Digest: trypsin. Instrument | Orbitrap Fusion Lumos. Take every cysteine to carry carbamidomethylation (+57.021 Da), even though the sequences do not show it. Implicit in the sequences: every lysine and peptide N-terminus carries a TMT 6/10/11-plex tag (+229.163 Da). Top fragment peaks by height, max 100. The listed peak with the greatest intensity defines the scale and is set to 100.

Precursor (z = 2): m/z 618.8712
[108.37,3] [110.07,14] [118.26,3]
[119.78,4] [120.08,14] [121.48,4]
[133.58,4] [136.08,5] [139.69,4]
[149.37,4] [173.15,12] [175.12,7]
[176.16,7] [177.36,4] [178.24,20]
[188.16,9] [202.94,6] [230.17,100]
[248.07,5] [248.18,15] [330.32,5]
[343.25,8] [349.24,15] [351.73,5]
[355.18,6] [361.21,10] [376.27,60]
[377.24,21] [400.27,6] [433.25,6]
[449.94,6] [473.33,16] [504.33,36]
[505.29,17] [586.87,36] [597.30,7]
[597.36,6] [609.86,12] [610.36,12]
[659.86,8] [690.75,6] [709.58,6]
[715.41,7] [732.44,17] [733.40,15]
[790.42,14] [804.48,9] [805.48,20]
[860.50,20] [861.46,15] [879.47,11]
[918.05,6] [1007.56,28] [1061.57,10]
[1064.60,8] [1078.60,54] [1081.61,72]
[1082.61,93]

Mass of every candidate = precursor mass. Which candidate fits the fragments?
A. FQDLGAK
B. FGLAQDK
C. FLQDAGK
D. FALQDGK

The answer is FQDLGAK, option A. Matched b and y ions: 9 for A, 4 for B, 6 for C and 4 for D.

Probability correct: 98%
Fragment annotation:
* 120.08 = F immonium
* 230.17 = cleaved tag
* 349.24 = a1
* 376.27 = y1
* 377.24 = b1
* 504.33 = y3
* 505.29 = b2
* 609.86 = parent-H2O++
* 610.36 = parent-NH3++
* 732.44 = y5
* 733.40 = b4
* 790.42 = b5
* 860.50 = y6
* 861.46 = b6